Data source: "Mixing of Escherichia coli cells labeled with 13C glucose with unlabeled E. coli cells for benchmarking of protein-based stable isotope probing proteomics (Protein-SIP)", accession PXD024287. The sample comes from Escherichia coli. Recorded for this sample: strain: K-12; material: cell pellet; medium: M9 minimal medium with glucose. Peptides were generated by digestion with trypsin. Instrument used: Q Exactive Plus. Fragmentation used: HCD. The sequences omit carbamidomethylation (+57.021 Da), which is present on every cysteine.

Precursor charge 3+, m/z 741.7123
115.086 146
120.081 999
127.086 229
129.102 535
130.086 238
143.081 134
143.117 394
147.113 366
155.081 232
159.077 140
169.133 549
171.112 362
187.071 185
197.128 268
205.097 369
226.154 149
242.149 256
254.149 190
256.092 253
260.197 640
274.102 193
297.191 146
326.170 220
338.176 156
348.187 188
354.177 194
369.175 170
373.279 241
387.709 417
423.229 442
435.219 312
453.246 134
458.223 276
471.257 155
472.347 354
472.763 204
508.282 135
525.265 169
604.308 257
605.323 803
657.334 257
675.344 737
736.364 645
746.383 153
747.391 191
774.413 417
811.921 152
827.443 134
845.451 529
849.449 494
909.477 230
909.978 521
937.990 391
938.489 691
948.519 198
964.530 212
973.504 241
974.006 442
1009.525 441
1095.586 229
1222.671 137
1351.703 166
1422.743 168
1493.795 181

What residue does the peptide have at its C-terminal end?
Residue: lysine (K).

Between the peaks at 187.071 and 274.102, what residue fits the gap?
Taking the difference yields 87.031, in agreement with serine (S), residue mass 87.032.

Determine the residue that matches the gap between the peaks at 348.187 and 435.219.
The gap amounts to 87.032; the matching residue is serine (S) at residue mass 87.032.

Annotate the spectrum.
147.113 -> y_1 | 348.187 -> y_4 | 435.219 -> y_5 | 605.323 -> y_7 | 736.364 -> y_8 | 849.449 -> y_9 | 948.519 -> y_10 | 1095.586 -> y_11 | 187.071 -> b_2 | 274.102 -> b_3 | 458.223 -> b_5 | 129.102 -> y_1-H2O | 130.086 -> y_1-NH3 | 256.092 -> b_3-H2O | 369.175 -> b_4-H2O | 159.077 -> a_2 | 120.081 -> Imm-F

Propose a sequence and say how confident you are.
DASLAIEEGEIFVIMGLSGSGK
Probability correct: 99%
Probably co-isolated: FGVSAAAAVAVAAGPVEAAEEKTEFDVILK, 4+, precursor 740.90. Ions: 205.097 -> b_2 | 260.197 -> y_2 | 373.279 -> y_3 | 472.347 -> y_4 | 604.308 -> b_7 | 675.344 -> b_8 | 774.413 -> b_9 | 845.451 -> b_10 | 964.530 -> y_8